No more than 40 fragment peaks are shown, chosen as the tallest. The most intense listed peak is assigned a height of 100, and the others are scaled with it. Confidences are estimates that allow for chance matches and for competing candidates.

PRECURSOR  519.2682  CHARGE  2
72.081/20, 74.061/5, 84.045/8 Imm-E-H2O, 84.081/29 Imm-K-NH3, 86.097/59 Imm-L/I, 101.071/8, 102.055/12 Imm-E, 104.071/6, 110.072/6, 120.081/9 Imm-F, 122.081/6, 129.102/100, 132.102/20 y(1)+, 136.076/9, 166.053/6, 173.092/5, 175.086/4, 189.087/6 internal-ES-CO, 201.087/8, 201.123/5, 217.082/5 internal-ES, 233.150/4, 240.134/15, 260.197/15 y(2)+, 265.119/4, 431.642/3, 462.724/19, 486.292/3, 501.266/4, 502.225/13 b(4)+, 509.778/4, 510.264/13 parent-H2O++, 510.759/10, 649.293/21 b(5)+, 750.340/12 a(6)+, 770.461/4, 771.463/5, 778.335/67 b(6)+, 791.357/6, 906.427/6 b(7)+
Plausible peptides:
1. RESEFEKL (high)
Formula: C45H72N12O16
Matched intensity: 52%
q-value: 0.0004
From protein: FACT complex subunit SSRP1 (SSRP1, Q08945)
Residues the ladder does not order: R1-E4

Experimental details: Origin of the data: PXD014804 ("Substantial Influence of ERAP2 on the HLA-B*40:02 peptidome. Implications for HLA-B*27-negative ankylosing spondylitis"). The sample was prepared from Homo sapiens. Conditions of this sample: strain: HMy2.C1R transfected with HLA-B*40:02; material: B lymphoblastoid cells; extract: HLA class I-bound peptides (W6/32 immunoaffinity, acid elution). Protease treatment was omitted before the peptides were measured. The spectra come from Q Exactive, and fragmentation was by HCD.